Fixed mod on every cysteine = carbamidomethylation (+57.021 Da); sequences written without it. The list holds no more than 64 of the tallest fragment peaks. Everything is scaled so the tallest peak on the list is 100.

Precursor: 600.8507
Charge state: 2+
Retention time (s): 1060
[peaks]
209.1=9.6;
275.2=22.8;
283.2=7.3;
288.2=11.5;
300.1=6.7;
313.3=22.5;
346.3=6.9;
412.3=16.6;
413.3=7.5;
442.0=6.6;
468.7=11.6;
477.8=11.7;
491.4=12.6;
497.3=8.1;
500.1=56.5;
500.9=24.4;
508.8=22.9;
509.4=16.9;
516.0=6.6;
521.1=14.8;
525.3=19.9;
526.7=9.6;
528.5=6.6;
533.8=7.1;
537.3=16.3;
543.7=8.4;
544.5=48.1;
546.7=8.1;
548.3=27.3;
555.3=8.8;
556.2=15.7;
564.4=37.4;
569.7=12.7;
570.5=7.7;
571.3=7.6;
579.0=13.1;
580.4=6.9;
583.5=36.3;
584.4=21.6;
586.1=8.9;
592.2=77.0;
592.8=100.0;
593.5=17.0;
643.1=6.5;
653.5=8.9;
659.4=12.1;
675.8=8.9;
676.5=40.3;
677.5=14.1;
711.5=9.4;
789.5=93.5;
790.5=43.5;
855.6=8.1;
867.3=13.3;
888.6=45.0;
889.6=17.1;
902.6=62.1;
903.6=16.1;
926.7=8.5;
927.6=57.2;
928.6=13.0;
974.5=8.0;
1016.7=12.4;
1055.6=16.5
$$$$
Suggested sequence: IAQVLQSDAKK
Match probability: 99%
Molecular formula: C52H93N15O17
Backbone bonds with an ion: 8 of 10
Measured neutral mass: 1199.687 Da
Stretches of unproven order: S7-D8
Explained peaks: 592.8 prec-NH3(2+), 789.5 y7, 592.2 prec-H2O(2+), 544.5 y10(2+), 888.6 y8, 790.5 y7 13C, 676.5 y6, 548.3 y5, 275.2 y2, 313.3 b3, 525.3 b5, 889.6 y8 13C, 412.3 b4, 677.5 y6 13C, 1016.7 y9, 659.4 y6-NH3, 653.5 b6, 855.6 b8, 346.3 y3

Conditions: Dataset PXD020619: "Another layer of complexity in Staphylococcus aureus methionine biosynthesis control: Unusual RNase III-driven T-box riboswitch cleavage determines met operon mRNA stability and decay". Taxon: Staphylococcus aureus subsp. aureus str. Newman. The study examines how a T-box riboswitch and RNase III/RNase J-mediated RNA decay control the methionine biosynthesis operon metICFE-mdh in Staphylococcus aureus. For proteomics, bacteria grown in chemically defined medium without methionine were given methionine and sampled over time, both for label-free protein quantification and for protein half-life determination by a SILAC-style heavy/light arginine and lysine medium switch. Experimental condition: strain: Newman; material: cells; medium: chemically defined medium without methionine; treatment: methionine addition after methionine deprivation; dose: 10 mM methionine; time: 240 min after methionine addition; method: Orbitrap Elite, label-free. The enzyme used for digestion was trypsin. Frag. method: CID. MS2 resolution: low (0.5 m/z tolerance).